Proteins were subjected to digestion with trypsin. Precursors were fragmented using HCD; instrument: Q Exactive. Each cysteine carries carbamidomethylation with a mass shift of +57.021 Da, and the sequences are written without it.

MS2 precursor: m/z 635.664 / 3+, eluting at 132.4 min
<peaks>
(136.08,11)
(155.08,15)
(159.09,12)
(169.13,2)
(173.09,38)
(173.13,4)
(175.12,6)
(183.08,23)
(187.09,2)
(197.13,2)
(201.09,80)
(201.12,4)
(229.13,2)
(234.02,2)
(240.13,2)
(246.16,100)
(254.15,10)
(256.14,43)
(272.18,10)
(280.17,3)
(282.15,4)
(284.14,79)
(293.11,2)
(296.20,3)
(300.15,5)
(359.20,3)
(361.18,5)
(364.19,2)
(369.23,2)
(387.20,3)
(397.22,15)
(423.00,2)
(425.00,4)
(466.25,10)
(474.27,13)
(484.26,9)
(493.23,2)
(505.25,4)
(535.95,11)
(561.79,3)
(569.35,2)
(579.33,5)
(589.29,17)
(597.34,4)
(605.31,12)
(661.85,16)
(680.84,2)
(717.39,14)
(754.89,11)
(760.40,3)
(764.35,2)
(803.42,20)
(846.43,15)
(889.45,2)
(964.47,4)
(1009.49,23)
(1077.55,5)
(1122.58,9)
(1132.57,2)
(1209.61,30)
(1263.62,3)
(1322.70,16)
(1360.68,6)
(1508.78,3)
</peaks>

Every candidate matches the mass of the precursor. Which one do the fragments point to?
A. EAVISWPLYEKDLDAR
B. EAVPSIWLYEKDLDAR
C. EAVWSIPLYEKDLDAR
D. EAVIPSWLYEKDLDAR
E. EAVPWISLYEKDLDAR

Option E: EAVPWISLYEKDLDAR. Matched ions (b and y): 15 for A, 17 for B, 15 for C, 15 for D and 21 for E.

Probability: 99%
Labelled peaks:
y1 175.12
y2 246.16
y3 361.18
y4 474.27
y5 589.29
y6 717.39
y6(2+) 359.20
y7 846.43
y8 1009.49
y8(2+) 505.25
y9 1122.58
y9(2+) 561.79
y10 1209.61
y10(2+) 605.31
y11 1322.70
y11(2+) 661.85
y12 1508.78
y12(2+) 754.89
y13(2+) 803.42
y13(3+) 535.95
b2 201.09
b3 300.15
y2-NH3 229.13
b2-H2O 183.08
b3-H2O 282.15
a2 173.09
int. VP-CO 169.13
int. IS-CO 173.13
int. VP 197.13
int. IS 201.12
int. PW-CO 256.14
int. PW 284.14
int. YE 293.11
int. SLY 364.19
int. WIS 387.20
int. PWI 397.22
int. PWIS 484.26
int. SLYE 493.23
int. PWISL 597.34
int. PWISLY 760.40
Y immonium 136.08
W immonium 159.09